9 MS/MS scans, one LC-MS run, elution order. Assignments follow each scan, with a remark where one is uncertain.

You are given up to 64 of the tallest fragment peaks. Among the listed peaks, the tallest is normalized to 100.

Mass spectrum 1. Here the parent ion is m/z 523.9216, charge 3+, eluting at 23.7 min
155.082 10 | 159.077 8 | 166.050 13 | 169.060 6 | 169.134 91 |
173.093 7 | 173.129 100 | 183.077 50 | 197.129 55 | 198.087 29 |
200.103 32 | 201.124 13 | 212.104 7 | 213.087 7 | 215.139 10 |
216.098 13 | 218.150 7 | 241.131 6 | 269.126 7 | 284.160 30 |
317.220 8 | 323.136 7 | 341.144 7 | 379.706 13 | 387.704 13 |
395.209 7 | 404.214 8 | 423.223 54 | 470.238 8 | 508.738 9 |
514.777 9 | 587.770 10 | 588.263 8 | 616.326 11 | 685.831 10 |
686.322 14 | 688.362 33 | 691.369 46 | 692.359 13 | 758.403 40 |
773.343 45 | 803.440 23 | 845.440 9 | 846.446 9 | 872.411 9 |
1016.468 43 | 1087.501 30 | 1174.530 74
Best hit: AQPVSAGSVSSEH(cam)EK (70%)
Ion assignments:
y_11: 1174.530
b_2-NH3: 183.077
y_6: 773.343
y_9: 1016.468
b_2: 200.103
int(PVS): 284.160
y_10: 1087.501
int(SAG-H2O): 198.087
int(SAG): 216.098
y_13²⁺: 685.831
y_11²⁺: 587.770
y_9²⁺: 508.738
y_7: 872.411
y_3: 470.238

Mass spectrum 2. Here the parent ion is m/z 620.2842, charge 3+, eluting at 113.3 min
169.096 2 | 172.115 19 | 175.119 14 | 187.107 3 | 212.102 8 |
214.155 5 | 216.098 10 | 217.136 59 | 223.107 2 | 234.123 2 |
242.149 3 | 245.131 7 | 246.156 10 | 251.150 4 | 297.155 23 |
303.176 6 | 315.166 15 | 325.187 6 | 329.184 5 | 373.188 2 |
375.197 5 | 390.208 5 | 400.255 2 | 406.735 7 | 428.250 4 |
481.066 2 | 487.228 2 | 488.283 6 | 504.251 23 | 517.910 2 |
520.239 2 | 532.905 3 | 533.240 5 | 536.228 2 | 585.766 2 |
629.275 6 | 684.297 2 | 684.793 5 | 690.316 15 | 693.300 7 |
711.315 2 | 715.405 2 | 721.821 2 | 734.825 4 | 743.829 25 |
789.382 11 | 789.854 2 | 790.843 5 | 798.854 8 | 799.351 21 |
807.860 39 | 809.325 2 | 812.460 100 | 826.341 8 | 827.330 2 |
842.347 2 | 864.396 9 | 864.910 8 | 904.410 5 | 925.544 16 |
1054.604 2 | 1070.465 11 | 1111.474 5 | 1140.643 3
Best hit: MIQTQSMLDVADNSGAR + a sodium ion in place of a proton (+21.982 Da) (site open) (90%)
Ion assignments:
a_2: 217.136
y_15²⁺: 807.860
y_14²⁺: 743.829
y_5: 504.251
y_15-NH3²⁺: 799.351
y_7: 690.316
y_1: 175.119
y_8: 789.382
b_9: 1070.465
int(QS): 216.098
y_2: 246.156
y_16²⁺: 864.396
y_15-H2O²⁺: 798.854
b_2: 245.131
y_13²⁺: 693.300
y_3: 303.176
y_12²⁺: 629.275
int(IQ-CO): 214.155
y_4: 390.208
y_13-NH3²⁺: 684.793
y_14-H2O²⁺: 734.825
int(IQ): 242.149
y_5-NH3: 487.228
b_3: 373.188
y_13-H2O²⁺: 684.297
y_10²⁺: 520.239
y_11²⁺: 585.766

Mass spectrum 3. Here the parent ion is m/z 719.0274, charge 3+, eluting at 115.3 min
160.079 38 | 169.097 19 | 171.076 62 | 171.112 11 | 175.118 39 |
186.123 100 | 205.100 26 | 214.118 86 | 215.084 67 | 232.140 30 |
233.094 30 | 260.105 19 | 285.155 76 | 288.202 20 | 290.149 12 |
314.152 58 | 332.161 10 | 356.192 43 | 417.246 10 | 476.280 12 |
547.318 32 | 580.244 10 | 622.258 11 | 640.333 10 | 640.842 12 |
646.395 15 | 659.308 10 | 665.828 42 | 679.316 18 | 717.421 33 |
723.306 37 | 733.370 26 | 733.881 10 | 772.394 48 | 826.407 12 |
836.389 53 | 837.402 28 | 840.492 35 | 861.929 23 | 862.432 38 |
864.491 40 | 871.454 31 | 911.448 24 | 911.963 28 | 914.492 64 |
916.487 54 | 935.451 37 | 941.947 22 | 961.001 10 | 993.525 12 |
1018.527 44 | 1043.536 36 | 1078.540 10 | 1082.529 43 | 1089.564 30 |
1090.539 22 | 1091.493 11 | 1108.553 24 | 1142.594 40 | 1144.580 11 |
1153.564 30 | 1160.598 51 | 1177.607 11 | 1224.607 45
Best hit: MTVVAADGQ(deam)HVEPVSVDELR isolated at M+2 (90%)
Calculated mass: 2152.0470 Da
Residues the ladder does not order: M1-T2, A6-D7, G8-Q9, P13-D17
Ion assignments:
b_2-H2O: 215.084
y_8: 914.492
b_3-H2O: 314.152
y_10: 1142.594
y_1: 175.118
y_16²⁺ iso1: 862.432
y_9: 1043.536
b_2: 233.094
y_13²⁺: 733.370
a_2: 205.100
y_17²⁺: 911.448
y_16²⁺: 861.929
y_2: 288.202
y_15²⁺: 826.407
y_3: 417.246
b_3: 332.161
y_11²⁺: 640.333

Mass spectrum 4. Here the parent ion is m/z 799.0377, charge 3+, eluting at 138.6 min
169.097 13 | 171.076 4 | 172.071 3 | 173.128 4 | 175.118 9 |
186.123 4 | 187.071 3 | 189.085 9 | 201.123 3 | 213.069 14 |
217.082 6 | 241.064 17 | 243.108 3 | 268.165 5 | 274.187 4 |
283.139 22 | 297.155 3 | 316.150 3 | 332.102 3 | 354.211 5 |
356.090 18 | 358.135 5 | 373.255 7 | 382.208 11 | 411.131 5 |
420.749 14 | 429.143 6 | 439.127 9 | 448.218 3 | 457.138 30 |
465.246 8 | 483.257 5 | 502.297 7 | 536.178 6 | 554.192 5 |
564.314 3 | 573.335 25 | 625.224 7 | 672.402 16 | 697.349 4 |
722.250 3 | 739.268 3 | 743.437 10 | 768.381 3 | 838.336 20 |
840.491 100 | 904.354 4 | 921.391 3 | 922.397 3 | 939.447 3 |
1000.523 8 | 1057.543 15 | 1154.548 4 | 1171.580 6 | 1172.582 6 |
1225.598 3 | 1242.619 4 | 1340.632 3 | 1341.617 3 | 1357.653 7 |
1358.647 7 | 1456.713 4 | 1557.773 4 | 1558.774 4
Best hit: C(pyrocam)PDTPANVTVDANGC(cam)PAVAEVVR (75%)
Ion assignments:
y_8: 840.491
b_4: 457.138
y_5: 573.335
int(PAN): 283.139
b_8: 838.336
b_3: 356.090
b_2: 241.064
y_6: 672.402
y_10: 1057.543
a_2: 213.069
y_8²⁺: 420.749
int(PA): 169.097
int(PANV): 382.208
y_7: 743.437
y_1: 175.118
b_4-H2O: 439.127
int(DT-CO): 189.085
y_9: 1000.523
b_6: 625.224
y_13 iso1: 1358.647
y_3: 373.255
y_4: 502.297
y_13: 1357.653
b_5-H2O: 536.178
int(DT): 217.082
y_11 iso1: 1172.582
a_4: 429.143
y_11: 1171.580
int(DANG): 358.135
int(PANVT): 483.257
b_5: 554.192
int(PAV): 268.165
int(VT-CO): 173.128
y_15 iso1: 1558.774
y_12: 1242.619
y_14: 1456.713
y_15: 1557.773
y_11-NH3: 1154.548
y_2: 274.187
int(ANG): 243.108
b_7: 739.268
y_13-NH3: 1340.632
y_12-NH3: 1225.598
int(DA): 187.071
int(VT): 201.123
int(TVD): 316.150
int(NGC(cam)): 332.102
int(NG): 172.071
b_7-NH3: 722.250

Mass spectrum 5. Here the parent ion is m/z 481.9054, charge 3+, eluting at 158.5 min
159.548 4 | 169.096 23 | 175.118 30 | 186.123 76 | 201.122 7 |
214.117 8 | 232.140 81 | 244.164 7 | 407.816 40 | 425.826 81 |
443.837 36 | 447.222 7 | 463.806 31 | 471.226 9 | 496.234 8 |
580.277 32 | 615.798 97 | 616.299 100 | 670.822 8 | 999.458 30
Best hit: NVAAFVLTQMDGR with a sodium ion in place of a proton (+21.982 Da); the site is not settled (40%)
Ion assignments:
y_11²⁺ iso1: 616.299
y_11²⁺: 615.798
y_2: 232.140
a_2: 186.123
y_10²⁺: 580.277
y_1: 175.118
y_8²⁺: 471.226
b_2: 214.117

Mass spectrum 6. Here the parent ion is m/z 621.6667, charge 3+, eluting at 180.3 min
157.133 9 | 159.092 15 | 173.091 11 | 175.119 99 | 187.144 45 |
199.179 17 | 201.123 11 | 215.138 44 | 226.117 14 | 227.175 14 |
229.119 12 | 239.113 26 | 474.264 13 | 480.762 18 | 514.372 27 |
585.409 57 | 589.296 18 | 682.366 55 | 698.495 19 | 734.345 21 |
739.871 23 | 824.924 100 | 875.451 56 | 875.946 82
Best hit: ITGLDGPGESSELALLLR with a sodium ion in place of a proton (+21.982 Da) (unlocalised) (40%)
Ion assignments:
y_16²⁺: 824.924
y_1: 175.119
y_17²⁺ iso1: 875.946
y_5: 585.409
y_17²⁺: 875.451
y_13²⁺: 682.366
a_2: 187.144
b_2: 215.138
y_4: 514.372
y_14²⁺: 739.871
y_6: 698.495
int(LL-CO): 199.179
int(LL): 227.175
int(LD): 229.119
int(LD-CO): 201.123

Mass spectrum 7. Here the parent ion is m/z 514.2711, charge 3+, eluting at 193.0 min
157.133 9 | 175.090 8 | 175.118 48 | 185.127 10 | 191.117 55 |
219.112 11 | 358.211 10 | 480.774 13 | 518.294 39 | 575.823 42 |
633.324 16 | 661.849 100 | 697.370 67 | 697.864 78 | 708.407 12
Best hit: FAGDLLAVVDTLER with a sodium ion in place of a proton (+21.982 Da); the site is not settled (40%)
Ion assignments:
y_12²⁺: 661.849
y_13²⁺: 697.370
a_2: 191.117
y_1: 175.118
y_10²⁺: 575.823
y_4: 518.294
b_2: 219.112
int(LA): 185.127
int(LA-CO): 157.133

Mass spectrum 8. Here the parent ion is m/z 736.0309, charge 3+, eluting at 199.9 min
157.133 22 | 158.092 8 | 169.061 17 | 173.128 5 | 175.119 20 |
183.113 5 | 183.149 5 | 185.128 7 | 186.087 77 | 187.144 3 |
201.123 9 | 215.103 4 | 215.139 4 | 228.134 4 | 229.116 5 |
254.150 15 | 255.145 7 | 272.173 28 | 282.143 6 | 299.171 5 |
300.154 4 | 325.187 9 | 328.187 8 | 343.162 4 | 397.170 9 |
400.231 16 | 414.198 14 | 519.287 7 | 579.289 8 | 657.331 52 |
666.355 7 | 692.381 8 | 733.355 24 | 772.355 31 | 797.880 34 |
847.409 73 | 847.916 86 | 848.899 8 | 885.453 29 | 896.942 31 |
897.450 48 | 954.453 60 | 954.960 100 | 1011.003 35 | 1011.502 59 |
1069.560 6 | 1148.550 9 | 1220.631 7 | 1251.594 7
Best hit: ANLDVVETLC(cam)AILDQEQPR with a sodium ion in place of a proton (+21.982 Da) (unlocalised) (90%)
Ion assignments:
y_16²⁺ iso1: 954.960
y_14²⁺ iso1: 847.916
b_2: 186.087
y_14²⁺: 847.409
y_16²⁺: 954.453
y_17²⁺ iso1: 1011.502
y_5: 657.331
y_15²⁺ iso1: 897.450
y_17²⁺: 1011.003
y_13²⁺: 797.880
y_15²⁺: 896.942
y_6: 772.355
y_7: 885.453
y_2: 272.173
int(AI-CO): 157.133
y_1: 175.119
b_2-NH3: 169.061
y_3: 400.231
b_4: 414.198
b_4-NH3: 397.170
int(LD-CO): 201.123
int(LDV): 328.187
a_2: 158.092
y_2-NH3: 255.145
int(AI): 185.128
y_9: 1069.560
b_3-NH3: 282.143
int(LD): 229.116
b_3: 299.171
int(NLD): 343.162
int(NL): 228.134
int(DV): 215.103
int(TL): 215.139
int(TL-CO): 187.144

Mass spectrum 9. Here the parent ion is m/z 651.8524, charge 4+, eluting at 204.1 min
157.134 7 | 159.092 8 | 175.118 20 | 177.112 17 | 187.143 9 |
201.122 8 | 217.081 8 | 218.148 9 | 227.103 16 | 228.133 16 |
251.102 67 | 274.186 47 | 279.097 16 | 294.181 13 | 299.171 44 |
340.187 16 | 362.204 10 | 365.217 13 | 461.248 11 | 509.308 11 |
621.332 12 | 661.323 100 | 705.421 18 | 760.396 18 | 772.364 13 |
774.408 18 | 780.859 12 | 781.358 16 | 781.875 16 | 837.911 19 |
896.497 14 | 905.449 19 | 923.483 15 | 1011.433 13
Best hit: VQALPPVAPELLAQAAEMLGNTDVR isolated at M+1 (90%)
Calculated mass: 2602.3789 Da
Residues the ladder does not order: V1-Q2, L4-P5, P6-V7, A8-E17, G20-D23
Ion assignments:
y_6: 661.323
y_2: 274.186
b_3: 299.171
y_1: 175.118
y_8: 905.449
y_7: 774.408
b_7: 705.421
b_2: 228.133
int(PEL): 340.187
int(PE): 227.103
int(PPV): 294.181
int(PPVA): 365.217
b_5: 509.308
int(TD): 217.081

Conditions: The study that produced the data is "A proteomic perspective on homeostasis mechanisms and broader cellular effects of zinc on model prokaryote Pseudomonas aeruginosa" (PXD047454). Species of origin: Pseudomonas aeruginosa PAO1. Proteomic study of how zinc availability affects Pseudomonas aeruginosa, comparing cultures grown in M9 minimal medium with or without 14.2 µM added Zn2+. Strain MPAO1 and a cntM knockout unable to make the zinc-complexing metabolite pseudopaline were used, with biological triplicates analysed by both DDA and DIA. Cell pellets lysed in HEPES/SDS, benzonase, DTT/iodoacetamide, magnetic bead (SP3-like) clean-up, trypsin digestion; C18 nanoLC 240-min gradient on Q Exactive, DDA top10 and DIA 24 m/z windows. Conditions of this sample: material: cells; medium: M9 minimal medium; time: 16 h (mid-log phase). Proteins were subjected to digestion with trypsin. The mass spectrometer used for acquisition was Q Exactive.